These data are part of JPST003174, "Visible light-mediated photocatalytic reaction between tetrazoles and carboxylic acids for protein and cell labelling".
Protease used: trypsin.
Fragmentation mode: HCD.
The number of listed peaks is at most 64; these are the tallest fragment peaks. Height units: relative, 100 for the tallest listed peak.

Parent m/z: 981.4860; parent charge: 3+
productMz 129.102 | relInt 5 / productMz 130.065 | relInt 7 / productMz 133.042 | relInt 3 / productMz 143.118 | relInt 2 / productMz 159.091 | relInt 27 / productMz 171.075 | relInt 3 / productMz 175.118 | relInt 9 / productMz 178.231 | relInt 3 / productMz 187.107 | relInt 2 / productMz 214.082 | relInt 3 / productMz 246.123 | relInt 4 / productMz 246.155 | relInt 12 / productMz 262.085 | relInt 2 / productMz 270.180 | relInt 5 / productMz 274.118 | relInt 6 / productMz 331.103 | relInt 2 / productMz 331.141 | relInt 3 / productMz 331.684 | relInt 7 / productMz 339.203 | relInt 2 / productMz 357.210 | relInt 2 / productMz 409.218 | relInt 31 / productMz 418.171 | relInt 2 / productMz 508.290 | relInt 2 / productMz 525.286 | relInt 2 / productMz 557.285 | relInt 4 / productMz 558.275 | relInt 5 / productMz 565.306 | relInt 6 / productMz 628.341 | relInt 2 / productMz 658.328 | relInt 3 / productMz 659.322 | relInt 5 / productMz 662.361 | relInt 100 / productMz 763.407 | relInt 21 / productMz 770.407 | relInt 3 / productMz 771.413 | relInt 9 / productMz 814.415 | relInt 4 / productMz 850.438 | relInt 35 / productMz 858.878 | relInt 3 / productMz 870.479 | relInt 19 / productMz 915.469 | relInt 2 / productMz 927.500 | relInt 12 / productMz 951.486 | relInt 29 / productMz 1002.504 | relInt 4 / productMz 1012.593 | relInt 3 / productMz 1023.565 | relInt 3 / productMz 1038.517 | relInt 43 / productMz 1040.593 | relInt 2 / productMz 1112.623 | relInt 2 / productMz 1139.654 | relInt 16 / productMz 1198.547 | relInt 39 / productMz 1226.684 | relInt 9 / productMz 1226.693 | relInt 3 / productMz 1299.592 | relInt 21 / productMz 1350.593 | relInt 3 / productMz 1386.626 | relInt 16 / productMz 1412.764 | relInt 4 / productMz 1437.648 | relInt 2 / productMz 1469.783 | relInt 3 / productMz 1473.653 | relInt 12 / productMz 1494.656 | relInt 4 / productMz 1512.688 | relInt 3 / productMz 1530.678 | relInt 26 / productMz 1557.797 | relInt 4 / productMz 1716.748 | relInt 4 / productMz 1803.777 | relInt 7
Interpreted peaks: 175.118 = y1 +R | 246.155 = y2 +A | 409.218 = y3 +Y | 508.290 = y4 +V | 565.306 = y5 +G | 662.361 = y6 +P | 331.684 = y6(2+) | 763.407 = y7 +T | 850.438 = y8 +S | 951.486 = y9 +T | 1038.517 = y10 +S | 1198.547 = y11 +C[Carbamidomethyl] | 1299.592 = y12 +T | 1386.626 = y13 +S | 1473.653 = y14 +S | 1530.678 = y15 +G | 1716.748 = y16 +W | 858.878 = y16(2+) | 1803.777 = y17 +S | 557.285 = b5 | 658.328 = b6 +T | 771.413 = b7 +L | 870.479 = b8 +V | 927.500 = b9 +G | 1040.593 = b10 +I | 1139.654 = b11 +V | 1226.693 = b12 +S | 1412.764 = b13 +W | 1469.783 = b14 +G | 1023.565 = b10-NH3 | 1012.593 = a10 | 187.107 = int VS | 246.123 = int SW-CO | 262.085 = int TC[Carbamidomethyl] | 270.180 = int LVG | 274.118 = int SW | 331.141 = int SWG | 357.210 = int GIVS | 418.171 = int SWGS | 133.042 = imm C(cam) | 159.091 = imm W
Suggested sequence: KNGAWTLVGIVSWGSSTC[Carbamidomethyl]STSTPGVYAR (confident, 99%)
Mass error: -1.0 ppm; Matched intensity: 87%; Cleavages seen: 23 of 27; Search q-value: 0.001; Precursor neutral mass: 2941.436 Da